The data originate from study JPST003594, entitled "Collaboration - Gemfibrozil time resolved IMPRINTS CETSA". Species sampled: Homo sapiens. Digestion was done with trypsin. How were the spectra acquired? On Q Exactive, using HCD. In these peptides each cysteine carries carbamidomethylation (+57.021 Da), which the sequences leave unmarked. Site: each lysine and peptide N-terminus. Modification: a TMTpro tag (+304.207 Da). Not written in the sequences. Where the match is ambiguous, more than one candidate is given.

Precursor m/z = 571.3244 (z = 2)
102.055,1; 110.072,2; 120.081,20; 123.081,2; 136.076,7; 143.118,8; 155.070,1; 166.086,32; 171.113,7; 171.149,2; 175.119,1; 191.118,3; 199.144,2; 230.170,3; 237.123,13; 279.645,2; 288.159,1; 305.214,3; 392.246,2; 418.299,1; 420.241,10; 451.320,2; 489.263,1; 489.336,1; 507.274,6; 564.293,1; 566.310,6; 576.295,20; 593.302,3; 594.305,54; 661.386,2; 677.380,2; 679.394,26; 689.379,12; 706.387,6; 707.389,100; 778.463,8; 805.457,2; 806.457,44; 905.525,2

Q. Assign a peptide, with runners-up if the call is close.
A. DSSLVVAF
Assignment confidence: near certain, 99%
Not ruled out: none close

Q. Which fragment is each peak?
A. 120.081 immonium F | 143.118 internal VA-CO | 166.086 y1 | 171.113 internal VA | 171.149 internal VV-CO | 199.144 internal VV | 237.123 y2 | 305.214 tag ion | 392.246 a1 | 420.241 b1 | 489.263 b2-H2O | 507.274 b2 | 566.310 a3 | 576.295 b3-H2O | 594.305 b3 | 679.394 a4 | 689.379 b4-H2O | 707.389 b4 | 778.463 a5 | 806.457 b5 | 905.525 b6